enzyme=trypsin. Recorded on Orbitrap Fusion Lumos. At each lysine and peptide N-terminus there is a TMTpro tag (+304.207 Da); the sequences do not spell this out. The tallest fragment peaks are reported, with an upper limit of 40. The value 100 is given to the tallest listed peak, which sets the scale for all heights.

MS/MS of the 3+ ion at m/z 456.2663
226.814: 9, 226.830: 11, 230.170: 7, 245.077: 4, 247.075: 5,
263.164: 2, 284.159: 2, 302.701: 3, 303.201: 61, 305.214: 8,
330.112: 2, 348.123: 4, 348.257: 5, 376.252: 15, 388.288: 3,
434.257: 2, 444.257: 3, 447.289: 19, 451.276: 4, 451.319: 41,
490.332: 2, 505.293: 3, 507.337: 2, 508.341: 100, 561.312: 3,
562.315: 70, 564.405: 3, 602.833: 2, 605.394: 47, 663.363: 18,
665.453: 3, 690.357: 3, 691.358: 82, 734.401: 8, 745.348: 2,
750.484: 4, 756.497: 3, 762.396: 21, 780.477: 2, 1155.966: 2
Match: AADEAPGK (secure, 99%)
Modifications: only the fixed ones; Elemental formula: C47[13C]14H101N11[15N]4O19; Theoretical neutral mass: 1365.7749 Da; Precursor error: +1.6 ppm; Bonds covered: 7 of 7; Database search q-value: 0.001; Stretches of unproven order: none
Matched peaks:
226.814: 9 (?), 226.830: 11 (?), 230.170: 7 (?), 245.077: 4 (int. DE), 247.075: 5 (?),
263.164: 2 (?), 284.159: 2 (?), 302.701: 3 (?), 303.201: 61 (y3^2), 305.214: 8 (cleaved tag),
330.112: 2 (?), 348.123: 4 (?), 348.257: 5 (a1), 376.252: 15 (b1), 388.288: 3 (?),
434.257: 2 (?), 444.257: 3 (?), 447.289: 19 (b2), 451.276: 4 (?), 451.319: 41 (y1),
490.332: 2 (y2-H2O), 505.293: 3 (?), 507.337: 2 (?), 508.341: 100 (y2), 561.312: 3 (?),
562.315: 70 (b3), 564.405: 3 (?), 602.833: 2 (?), 605.394: 47 (y3), 663.363: 18 (a4),
665.453: 3 (?), 690.357: 3 (?), 691.358: 82 (b4), 734.401: 8 (a5), 745.348: 2 (?),
750.484: 4 (?), 756.497: 3 (?), 762.396: 21 (b5), 780.477: 2 (?), 1155.966: 2 (?)